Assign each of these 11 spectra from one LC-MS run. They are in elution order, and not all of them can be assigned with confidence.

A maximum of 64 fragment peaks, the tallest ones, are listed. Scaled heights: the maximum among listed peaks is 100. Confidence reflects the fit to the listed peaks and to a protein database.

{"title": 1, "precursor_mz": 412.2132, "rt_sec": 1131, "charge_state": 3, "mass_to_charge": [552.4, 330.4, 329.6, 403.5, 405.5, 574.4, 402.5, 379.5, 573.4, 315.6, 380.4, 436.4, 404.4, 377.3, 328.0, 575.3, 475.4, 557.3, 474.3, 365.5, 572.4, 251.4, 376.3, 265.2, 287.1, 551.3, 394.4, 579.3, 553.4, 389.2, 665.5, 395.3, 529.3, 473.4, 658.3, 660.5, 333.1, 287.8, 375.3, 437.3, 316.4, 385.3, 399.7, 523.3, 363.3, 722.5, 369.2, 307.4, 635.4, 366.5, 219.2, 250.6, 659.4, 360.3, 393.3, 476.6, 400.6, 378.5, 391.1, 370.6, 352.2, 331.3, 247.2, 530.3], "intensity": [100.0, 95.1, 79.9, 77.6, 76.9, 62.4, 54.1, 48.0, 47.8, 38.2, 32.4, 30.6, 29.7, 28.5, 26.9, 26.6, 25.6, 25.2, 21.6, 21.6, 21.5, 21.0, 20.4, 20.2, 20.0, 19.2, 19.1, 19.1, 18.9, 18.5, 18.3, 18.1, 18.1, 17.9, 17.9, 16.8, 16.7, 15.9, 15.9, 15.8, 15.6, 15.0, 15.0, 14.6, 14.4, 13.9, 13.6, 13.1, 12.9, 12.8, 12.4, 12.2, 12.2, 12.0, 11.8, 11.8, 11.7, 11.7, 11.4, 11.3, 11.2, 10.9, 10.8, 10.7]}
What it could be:
* SEEEIATWLR picked at isotope +1 (0.50)
What each peak is: 474.3 y3 | 330.4 b6^2+

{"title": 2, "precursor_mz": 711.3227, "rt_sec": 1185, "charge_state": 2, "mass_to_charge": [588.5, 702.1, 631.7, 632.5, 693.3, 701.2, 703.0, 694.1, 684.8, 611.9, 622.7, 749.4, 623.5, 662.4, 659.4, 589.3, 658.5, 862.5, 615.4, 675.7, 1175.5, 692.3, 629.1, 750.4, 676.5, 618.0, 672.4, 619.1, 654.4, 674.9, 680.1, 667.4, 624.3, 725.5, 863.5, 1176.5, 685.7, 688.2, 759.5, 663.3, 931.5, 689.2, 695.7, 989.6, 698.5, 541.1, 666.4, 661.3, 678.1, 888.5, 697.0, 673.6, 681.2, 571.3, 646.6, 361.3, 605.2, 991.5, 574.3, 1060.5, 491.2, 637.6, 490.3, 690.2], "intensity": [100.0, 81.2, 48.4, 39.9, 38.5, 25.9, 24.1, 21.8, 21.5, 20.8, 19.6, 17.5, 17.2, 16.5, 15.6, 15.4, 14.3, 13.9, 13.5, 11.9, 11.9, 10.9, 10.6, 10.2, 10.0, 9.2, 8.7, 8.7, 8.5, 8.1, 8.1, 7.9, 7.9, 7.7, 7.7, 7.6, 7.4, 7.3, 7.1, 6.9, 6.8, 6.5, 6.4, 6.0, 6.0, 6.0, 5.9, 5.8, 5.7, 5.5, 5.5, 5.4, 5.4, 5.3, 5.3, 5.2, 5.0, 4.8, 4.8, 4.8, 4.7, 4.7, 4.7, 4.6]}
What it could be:
* SASPSELSGDEWR picked at isotope +1 (0.99)
Organism: Leishmania infantum
What each peak is: 361.3 y2 | 490.3 y3 | 605.2 y4 | 662.4 y5 | 749.4 y6 | 862.5 y7 | 991.5 y8 | 1175.5 y10 | 588.5 y10^2+ | 631.7 y11^2+ | 667.4 y12^2+ | 672.4 b7 | 759.5 b8 | 931.5 b10 | 658.5 y12-H2O^2+ | 541.1 b6-H2O | 654.4 b7-H2O | 702.1 parent-H2O^2+ | 663.3 y5 iso1 | 750.4 y6 iso1 | 863.5 y7 iso1 | 1176.5 y10 iso1

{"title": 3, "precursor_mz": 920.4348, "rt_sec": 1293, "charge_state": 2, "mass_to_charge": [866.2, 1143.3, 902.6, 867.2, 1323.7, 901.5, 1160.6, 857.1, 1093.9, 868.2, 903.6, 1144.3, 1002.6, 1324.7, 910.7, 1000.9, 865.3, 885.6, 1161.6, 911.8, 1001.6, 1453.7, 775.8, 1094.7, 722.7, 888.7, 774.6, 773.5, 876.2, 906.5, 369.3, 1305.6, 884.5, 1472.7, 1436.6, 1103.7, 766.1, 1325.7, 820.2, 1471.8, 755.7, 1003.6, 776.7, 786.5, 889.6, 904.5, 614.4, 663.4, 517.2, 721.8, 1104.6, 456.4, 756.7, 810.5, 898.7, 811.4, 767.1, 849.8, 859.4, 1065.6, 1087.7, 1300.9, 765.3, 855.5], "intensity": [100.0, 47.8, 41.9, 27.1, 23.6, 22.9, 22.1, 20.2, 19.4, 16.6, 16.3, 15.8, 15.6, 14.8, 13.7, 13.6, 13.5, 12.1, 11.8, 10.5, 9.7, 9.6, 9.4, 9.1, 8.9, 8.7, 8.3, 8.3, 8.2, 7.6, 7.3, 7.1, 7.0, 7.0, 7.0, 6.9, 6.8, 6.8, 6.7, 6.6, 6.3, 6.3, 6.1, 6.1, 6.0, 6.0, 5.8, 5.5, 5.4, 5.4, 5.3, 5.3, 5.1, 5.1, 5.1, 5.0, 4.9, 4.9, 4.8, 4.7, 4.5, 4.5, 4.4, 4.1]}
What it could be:
* AFANIYGTTN[Deamidated]GDASSPPR (0.98)
Organism: Leishmania infantum
What each peak is: 369.3 y3 | 456.4 y4 | 614.4 y6 | 786.5 y8 | 901.5 y9 | 1002.6 y10 | 1103.7 y11 | 1160.6 y12 | 1323.7 y13 | 1436.6 y14 | 775.8 y15^2+ | 517.2 b5 | 1471.8 b15 | 884.5 y9-NH3 | 1305.6 y13-H2O | 876.2 y17-H2O^2+ | 663.4 b6-NH3 | 1453.7 b15-H2O | 810.5 a8 | 1003.6 y10 iso1 | 1104.6 y11 iso1 | 1161.6 y12 iso1 | 1324.7 y13 iso1 | 1472.7 b15 iso1

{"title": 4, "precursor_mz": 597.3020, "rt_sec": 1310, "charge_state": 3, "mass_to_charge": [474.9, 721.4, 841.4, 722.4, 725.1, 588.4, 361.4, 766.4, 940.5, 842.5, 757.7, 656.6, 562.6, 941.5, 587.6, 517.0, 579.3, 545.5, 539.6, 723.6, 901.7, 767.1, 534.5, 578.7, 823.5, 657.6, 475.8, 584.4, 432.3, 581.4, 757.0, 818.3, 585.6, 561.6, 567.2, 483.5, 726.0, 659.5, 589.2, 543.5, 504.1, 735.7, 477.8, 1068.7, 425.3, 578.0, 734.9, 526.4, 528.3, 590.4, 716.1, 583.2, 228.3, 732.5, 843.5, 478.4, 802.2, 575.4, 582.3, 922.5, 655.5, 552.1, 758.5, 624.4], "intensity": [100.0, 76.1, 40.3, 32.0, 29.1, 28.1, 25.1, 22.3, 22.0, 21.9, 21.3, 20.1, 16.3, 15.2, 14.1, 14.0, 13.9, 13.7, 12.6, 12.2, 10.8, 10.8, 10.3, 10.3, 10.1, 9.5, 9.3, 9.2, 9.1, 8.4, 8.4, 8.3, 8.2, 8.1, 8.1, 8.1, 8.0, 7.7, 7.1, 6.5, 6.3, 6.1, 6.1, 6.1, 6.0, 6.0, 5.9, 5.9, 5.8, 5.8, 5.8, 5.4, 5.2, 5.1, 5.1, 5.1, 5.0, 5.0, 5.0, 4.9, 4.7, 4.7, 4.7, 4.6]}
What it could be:
* GPWHTFDVKPGQYTR picked at isotope +1 (0.99)
Organism: Leishmania infantum
What each peak is: 567.2 y4 | 624.4 y5 | 721.4 y6 | 361.4 y6^2+ | 425.3 y7^2+ | 474.9 y8^2+ | 656.6 y11^2+ | 725.1 y12^2+ | 818.3 y13^2+ | 478.4 b4 | 579.3 b5 | 841.4 b7 | 940.5 b8 | 1068.7 b9 | 583.2 b10^2+ | 757.7 b13^2+ | 823.5 b7-H2O | 922.5 b8-H2O | 722.4 y6 iso1 | 842.5 b7 iso1 | 941.5 b8 iso1

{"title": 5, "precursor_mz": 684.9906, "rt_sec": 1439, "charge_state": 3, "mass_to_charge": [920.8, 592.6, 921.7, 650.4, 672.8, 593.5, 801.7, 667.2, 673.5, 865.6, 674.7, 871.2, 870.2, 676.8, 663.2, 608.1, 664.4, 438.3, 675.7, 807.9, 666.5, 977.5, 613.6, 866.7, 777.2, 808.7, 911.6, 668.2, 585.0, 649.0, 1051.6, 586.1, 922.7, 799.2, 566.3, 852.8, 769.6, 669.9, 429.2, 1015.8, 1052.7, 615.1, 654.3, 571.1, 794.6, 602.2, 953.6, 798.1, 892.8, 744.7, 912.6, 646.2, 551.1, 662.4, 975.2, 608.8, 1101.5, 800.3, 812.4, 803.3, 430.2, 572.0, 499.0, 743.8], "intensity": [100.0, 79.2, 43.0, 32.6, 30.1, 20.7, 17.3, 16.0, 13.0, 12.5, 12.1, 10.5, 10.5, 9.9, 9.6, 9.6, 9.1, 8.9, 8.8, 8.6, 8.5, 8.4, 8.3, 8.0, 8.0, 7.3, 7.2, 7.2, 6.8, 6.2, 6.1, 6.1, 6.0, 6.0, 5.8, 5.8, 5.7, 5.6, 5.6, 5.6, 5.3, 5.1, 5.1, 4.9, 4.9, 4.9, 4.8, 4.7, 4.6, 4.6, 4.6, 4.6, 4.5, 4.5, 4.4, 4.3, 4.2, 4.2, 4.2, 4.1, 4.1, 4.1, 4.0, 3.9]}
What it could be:
* VLTWSHEC[Carbamidomethyl]SSGELQGSFK picked at isotope +1 (0.99)
Organism: Leishmania infantum
What each peak is: 438.3 y4 | 566.3 y5 | 865.6 y8 | 870.2 y15^2+ | 920.8 y16^2+ | 743.8 b13^2+ | 807.9 b14^2+ | 953.6 b17^2+ | 871.2 b16-H2O^2+ | 866.7 y8 iso1

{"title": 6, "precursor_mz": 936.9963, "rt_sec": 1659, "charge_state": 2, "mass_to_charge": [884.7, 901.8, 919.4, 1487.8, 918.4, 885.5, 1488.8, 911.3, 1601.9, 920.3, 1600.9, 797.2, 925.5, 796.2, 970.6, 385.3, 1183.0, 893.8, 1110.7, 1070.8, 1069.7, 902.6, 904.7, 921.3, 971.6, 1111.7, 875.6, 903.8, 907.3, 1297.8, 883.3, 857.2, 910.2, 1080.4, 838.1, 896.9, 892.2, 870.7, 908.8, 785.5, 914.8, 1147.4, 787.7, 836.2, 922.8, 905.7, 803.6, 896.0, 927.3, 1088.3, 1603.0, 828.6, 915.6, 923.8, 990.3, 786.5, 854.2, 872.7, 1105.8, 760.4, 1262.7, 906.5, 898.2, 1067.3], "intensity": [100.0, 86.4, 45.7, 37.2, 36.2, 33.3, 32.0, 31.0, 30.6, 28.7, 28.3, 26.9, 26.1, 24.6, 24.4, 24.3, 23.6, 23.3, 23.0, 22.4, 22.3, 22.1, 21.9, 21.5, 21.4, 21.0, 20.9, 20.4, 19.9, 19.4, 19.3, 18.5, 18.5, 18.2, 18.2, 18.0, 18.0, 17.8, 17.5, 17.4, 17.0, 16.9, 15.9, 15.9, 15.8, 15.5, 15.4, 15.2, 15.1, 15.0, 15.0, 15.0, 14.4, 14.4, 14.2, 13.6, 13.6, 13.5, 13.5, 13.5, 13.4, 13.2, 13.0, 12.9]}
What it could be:
* SSNESAGGIVGQSTLVIPR picked at isotope +1 (0.50)
* SSNESAGGIVGQ[Deamidated]STLVIPR (0.10)
The 1 Da shift has two readings: isotope or deamidation.
What each peak is (top candidate): 385.3 y3 | 785.5 y7 | 970.6 y9 | 1069.7 y10 | 1487.8 b16 | 1600.9 b17 | 1488.8 b16 iso1 | 1601.9 b17 iso1

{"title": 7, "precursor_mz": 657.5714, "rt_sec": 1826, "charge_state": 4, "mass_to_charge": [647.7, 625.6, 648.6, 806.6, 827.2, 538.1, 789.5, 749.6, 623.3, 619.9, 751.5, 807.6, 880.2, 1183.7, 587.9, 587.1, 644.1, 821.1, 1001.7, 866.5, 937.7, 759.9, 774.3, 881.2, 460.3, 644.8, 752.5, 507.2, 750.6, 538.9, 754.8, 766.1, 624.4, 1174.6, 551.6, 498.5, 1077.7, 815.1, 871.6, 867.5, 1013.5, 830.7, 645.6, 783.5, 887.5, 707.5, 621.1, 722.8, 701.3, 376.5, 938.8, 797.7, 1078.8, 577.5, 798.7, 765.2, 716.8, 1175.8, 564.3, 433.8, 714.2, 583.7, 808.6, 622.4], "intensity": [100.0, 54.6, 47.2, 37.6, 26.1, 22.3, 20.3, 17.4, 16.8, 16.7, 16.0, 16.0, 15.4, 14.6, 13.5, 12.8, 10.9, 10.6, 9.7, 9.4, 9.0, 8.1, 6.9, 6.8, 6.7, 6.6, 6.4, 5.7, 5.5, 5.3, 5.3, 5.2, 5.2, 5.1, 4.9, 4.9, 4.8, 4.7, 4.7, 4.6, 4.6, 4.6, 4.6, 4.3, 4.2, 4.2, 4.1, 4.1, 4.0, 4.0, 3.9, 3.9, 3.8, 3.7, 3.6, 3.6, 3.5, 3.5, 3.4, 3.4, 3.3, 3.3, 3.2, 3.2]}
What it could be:
* SEEEIFKEHTPGINFDQYEAIK picked at isotope +3 (0.95)
* SEEEIFKEHTPGIN[Deamidated]FDQYEAIK picked at isotope +2 (0.05)
The 1 Da shift has two readings: isotope or deamidation.
Organism: Leishmania infantum
What each peak is (top candidate): 460.3 y4 | 623.3 y5 | 751.5 y6 | 866.5 y7 | 1013.5 y8 | 507.2 y8^2+ | 564.3 y9^2+ | 749.6 b13^2+ | 806.6 b14^2+ | 538.1 b14^3+ | 880.2 b15^2+ | 587.1 b15^3+ | 937.7 b16^2+ | 625.6 b16^3+ | 1001.7 b17^2+ | 624.4 y5 iso1 | 752.5 y6 iso1 | 867.5 y7 iso1

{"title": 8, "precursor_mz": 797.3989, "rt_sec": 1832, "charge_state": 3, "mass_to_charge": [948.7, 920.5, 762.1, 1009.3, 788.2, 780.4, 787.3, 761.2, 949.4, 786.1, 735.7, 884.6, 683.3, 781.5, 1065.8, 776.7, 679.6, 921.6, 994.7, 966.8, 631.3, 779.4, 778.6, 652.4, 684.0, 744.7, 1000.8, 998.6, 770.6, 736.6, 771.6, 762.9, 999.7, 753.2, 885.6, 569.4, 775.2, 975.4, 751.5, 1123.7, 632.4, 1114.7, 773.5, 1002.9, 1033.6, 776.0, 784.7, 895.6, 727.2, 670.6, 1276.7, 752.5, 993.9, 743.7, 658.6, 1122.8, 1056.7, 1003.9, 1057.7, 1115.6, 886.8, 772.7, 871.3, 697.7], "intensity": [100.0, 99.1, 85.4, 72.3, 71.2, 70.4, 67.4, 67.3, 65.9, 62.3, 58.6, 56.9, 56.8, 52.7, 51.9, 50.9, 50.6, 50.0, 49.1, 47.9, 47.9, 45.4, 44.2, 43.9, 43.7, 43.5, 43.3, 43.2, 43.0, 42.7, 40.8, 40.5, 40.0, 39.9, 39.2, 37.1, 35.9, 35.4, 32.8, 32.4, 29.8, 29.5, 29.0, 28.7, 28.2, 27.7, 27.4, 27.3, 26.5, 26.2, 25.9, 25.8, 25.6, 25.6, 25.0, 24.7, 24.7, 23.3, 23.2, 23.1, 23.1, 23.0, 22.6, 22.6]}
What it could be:
* YHSAASAQQAVNELN[Deamidated]GFNILNK (0.60)
What each peak is: 920.5 y8 | 1033.6 y9 | 1276.7 y11 | 788.2 y14^2+ | 966.8 y18^2+ | 679.6 b13^2+ | 735.7 b14^2+ | 895.6 b17^2+ | 1009.3 b19^2+ | 1065.8 b20^2+ | 1122.8 b21^2+ | 1056.7 b20-H2O^2+ | 921.6 y8 iso1

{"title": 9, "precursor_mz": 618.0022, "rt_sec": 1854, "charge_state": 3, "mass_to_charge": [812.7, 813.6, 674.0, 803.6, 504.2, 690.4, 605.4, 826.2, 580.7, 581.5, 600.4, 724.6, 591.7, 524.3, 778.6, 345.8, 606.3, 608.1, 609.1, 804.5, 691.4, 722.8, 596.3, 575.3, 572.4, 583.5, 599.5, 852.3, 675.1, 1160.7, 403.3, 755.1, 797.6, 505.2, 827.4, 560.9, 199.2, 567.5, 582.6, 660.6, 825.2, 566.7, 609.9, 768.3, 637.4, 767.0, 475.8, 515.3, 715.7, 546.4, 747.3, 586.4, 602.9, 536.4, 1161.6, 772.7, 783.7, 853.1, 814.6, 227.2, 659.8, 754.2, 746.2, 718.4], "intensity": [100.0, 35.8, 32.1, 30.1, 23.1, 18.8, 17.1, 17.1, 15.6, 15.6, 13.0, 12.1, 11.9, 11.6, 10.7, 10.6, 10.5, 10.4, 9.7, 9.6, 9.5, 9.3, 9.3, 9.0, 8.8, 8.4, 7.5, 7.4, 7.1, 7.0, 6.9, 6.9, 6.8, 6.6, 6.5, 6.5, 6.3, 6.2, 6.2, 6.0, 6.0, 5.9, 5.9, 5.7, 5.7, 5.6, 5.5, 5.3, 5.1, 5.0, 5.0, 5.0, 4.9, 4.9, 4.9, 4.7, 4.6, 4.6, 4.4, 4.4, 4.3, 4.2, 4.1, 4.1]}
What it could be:
* LIDQTLHEPLWTIDR picked at isotope +2 (0.99)
What each peak is: 403.3 y3 | 504.2 y4 | 690.4 y5 | 345.8 y5^2+ | 803.6 y6 | 755.1 y12^2+ | 812.7 y13^2+ | 227.2 b2 | 475.8 b8^2+ | 524.3 b9^2+ | 1160.7 b10 | 580.7 b10^2+ | 674.0 b11^2+ | 724.6 b12^2+ | 199.2 a2 | 505.2 y4 iso1 | 691.4 y5 iso1 | 804.5 y6 iso1 | 1161.6 b10 iso1

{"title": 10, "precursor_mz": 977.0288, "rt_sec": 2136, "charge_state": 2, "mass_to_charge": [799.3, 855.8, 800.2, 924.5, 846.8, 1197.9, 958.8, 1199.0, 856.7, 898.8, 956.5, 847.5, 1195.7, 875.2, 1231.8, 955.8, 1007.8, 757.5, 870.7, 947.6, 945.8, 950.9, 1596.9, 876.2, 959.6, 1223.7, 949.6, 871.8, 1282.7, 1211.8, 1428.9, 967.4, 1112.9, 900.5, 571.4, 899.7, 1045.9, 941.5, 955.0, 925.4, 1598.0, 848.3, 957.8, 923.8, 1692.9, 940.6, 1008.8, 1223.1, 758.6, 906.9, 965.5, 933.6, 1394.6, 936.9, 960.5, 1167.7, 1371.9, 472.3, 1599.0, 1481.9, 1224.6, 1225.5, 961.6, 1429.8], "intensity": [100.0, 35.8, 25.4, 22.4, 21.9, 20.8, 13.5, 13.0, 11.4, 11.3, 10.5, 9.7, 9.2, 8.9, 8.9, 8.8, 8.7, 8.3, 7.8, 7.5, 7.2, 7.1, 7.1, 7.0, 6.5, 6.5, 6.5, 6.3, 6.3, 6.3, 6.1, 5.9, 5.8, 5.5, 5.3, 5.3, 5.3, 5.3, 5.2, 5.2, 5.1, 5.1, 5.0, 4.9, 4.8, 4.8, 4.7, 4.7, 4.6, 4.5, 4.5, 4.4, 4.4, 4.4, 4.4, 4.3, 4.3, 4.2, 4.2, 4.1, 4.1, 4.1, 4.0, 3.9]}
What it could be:
* LEIPAGC[Carbamidomethyl]GFHLSVVSLPR picked at isotope +1 (0.99)
Organism: Leishmania infantum
What each peak is: 472.3 y4 | 571.4 y5 | 757.5 y7 | 870.7 y8 | 1007.8 y9 | 1211.8 y11 | 1371.9 y12 | 1428.9 y13 | 1596.9 y15 | 799.3 y15^2+ | 855.8 y16^2+ | 1195.7 b11 | 1282.7 b12 | 1481.9 y14-H2O | 846.8 y16-H2O^2+ | 1167.7 a11 | 758.6 y7 iso1 | 1008.8 y9 iso1 | 1429.8 y13 iso1 | 1598.0 y15 iso1

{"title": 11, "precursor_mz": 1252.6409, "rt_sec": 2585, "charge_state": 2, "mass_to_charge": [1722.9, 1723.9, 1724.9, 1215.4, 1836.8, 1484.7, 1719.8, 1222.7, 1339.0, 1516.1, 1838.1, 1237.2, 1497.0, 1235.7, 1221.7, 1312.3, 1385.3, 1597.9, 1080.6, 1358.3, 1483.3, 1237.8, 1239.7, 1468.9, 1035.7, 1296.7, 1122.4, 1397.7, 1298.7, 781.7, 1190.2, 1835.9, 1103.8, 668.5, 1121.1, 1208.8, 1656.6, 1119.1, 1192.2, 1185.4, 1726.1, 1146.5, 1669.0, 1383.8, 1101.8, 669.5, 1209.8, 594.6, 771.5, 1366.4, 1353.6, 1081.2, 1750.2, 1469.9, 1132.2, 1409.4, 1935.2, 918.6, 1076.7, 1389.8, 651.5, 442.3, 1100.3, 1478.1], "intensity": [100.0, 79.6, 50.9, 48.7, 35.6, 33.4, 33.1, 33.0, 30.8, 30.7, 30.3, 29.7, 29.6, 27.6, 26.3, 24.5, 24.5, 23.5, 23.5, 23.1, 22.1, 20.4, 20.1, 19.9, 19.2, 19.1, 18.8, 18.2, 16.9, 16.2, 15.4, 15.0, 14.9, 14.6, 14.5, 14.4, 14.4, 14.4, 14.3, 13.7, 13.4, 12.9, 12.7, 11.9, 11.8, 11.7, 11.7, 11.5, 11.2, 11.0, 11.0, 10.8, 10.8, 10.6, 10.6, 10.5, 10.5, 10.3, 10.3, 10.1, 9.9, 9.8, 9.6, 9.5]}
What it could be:
* LN[Deamidated]DIIVLPELSPVTNFAEAC[Carbamidomethyl]C[Carbamidomethyl]K (0.50)
* LNDIIVLPELSPVTNFAEAC[Carbamidomethyl]C[Carbamidomethyl]K picked at isotope +1 (0.40)
The 1 Da shift has two readings: isotope or deamidation.
Organism: Leishmania infantum
What each peak is (top candidate): 1100.3 y9 | 1296.7 y11 | 1383.8 y12 | 1497.0 y13 | 1722.9 y15 | 1835.9 y16 | 918.6 y16^2+ | 1935.2 y17 | 1081.2 y19^2+ | 1208.8 b11 | 1838.1 b17 | 651.5 b6-H2O | 1103.8 b10-H2O | 1750.2 b16-NH3 | 1209.8 b11 iso1 | 1723.9 y15 iso1

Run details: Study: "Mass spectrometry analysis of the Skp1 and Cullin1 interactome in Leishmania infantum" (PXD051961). Organism: Leishmania infantum. Affinity purification–mass spectrometry was used to define the interactomes of the Cullin-1-RING ligase components SKP1 and CUL1 in Leishmania infantum promastigotes. Lines expressing endogenously tagged 3xmyc-mCherry::SKP1 or 3xmyc-mCherry::CUL1 (three replicates each) were immunoprecipitated with anti-myc beads and compared to the untagged parental Cas9 T7 line (two replicates) as a negative control. Recorded for this sample: material: promastigote cells; genotype: 3xmyc-mCherry::CUL1 tagged; treatment: anti-myc pull-down, bait CUL1; extract: anti-myc immunoprecipitate, on-bead tryptic digest. Cleavage enzyme: trypsin. Instrument: LTQ Orbitrap Velos (fragmentation by CID). Fragment m/z values are accurate only to about 0.5.